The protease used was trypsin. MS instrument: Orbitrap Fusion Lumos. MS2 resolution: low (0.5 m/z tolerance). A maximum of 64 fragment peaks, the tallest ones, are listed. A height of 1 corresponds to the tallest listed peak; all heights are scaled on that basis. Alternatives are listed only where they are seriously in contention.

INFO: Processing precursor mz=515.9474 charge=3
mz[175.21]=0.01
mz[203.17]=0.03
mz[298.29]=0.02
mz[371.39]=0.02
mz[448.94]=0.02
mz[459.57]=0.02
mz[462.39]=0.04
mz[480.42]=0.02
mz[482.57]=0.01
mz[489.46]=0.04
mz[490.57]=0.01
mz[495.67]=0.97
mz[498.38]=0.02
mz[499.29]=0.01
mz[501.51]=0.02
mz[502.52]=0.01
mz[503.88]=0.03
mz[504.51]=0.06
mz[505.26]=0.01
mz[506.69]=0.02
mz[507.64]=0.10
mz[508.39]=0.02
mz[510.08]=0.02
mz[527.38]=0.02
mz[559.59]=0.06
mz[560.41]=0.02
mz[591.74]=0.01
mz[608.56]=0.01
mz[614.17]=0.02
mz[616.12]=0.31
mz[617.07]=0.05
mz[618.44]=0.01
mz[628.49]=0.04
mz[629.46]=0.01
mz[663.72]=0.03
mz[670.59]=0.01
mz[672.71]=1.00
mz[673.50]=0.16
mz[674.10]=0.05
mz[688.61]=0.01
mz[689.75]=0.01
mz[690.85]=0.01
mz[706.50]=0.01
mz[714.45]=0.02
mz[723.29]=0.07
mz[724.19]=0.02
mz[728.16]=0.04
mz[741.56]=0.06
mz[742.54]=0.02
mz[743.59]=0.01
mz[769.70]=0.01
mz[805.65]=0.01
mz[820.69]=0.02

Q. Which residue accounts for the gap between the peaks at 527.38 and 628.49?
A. The gap equals 101.11 and corresponds to threonine (T), which has a residue mass of 101.05.

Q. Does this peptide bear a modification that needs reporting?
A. No, none.

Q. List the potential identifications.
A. TTLLNYVLTGEHGK, 99%

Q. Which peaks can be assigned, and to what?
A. 203.17 is b2; 298.29 is b3-18; 501.51 is b9-18^2; 527.38 is y5; 559.59 is y10^2; 616.12 is y11^2; 628.49 is y6; 629.46 is y6+i; 672.71 is y12^2; 741.56 is y7; 742.54 is y7+i